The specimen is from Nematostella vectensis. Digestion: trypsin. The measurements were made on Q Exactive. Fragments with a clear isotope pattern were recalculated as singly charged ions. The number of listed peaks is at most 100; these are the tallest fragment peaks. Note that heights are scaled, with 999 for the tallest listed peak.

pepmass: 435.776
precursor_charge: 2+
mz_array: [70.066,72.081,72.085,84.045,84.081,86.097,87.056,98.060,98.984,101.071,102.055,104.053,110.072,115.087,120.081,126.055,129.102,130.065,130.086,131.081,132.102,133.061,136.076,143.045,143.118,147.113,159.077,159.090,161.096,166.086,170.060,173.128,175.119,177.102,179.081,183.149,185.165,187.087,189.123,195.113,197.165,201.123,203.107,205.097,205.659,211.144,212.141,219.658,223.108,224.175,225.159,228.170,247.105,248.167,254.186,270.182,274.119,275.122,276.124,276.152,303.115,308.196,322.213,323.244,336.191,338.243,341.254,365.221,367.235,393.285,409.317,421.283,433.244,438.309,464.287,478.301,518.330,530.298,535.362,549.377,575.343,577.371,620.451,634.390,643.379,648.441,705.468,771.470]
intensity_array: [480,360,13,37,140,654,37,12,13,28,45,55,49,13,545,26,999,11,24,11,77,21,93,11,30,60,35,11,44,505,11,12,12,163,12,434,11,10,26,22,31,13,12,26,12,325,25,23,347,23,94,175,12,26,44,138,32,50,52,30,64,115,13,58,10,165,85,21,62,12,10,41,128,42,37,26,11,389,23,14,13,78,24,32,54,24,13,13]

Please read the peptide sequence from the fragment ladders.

The precursor's neutral mass is 869.537 Da, given m/z 435.776 and charge 2+.

y fragments, read from the C-terminus, starting with one water and one proton (19.018):
y1 166.086: +147.068 = F
y2 223.108: +57.022 = G
y3 336.191: +113.083 = L/I
y4 433.244: +97.053 = P
y5 530.298: +97.054 = P
y6 643.379: +113.081 = L/I
y7 771.470: +128.091 = K
Remaining mass between the last y ion and MH+: 99.07 = V

b ladder as read from the N-terminus, with a proton (1.007) as the base:
b2 228.170: +227.163 = a gap that fits K + V (order open)
b3 341.254: +113.084 = L/I
b4 438.309: +97.055 = P
b5 535.362: +97.053 = P
b6 648.441: +113.079 = L/I
b7 705.468: +57.027 = G
Mass difference, last b ion to MH+ minus H2O: 147.07 = F

The peptide in the match is VKLPPLGF, at 869.537 Da by calculation. Telling L from I takes more than these masses.

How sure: high
Assignments:
166.086 y1
223.108 y2
336.191 y3
433.244 y4
530.298 y5
643.379 y6
771.470 y7
228.170 b2
341.254 b3
438.309 b4
219.658 b4++
535.362 b5
648.441 b6
705.468 b7
205.097 y2-H2O
211.144 b2-NH3
323.244 b3-H2O
421.283 b4-NH3
518.330 b5-NH3
620.451 a6
195.113 internal PP
308.196 internal LPP
365.221 internal PPLG
70.066 Imm-P
72.081 Imm-V
84.081 Imm-K-NH3
86.097 Imm-L/I
120.081 Imm-F